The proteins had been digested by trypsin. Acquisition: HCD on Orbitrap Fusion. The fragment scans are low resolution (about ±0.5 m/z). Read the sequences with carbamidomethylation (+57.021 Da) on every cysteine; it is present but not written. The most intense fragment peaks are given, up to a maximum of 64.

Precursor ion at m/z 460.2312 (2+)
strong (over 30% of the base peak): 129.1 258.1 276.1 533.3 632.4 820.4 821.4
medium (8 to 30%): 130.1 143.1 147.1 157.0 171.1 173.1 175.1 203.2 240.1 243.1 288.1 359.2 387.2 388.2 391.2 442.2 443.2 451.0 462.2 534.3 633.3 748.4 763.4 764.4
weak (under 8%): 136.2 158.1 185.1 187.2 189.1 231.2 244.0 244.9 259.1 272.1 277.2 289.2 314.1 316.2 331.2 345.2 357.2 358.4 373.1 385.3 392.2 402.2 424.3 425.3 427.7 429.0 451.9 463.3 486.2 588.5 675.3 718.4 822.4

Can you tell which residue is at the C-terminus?
K, lysine.

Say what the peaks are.
  129.1 a2
  147.1 y1
  157.0 b2
  258.1 y2-H2O or y5-H2O^2
  276.1 y2
  288.1 b3
  359.2 a4
  387.2 b4
  391.2 y3
  462.2 y4
  463.3 y4+i
  533.3 y5
  534.3 y5+i
  632.4 y6
  633.3 y6+i
  763.4 y7
  764.4 y7+i
  820.4 y8
  821.4 y8+i

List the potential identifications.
{"VGMVAADEK": "firm"}

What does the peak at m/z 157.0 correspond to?
It is b2 at m/z 157.0: the first 2 residues (VG), charge 1+.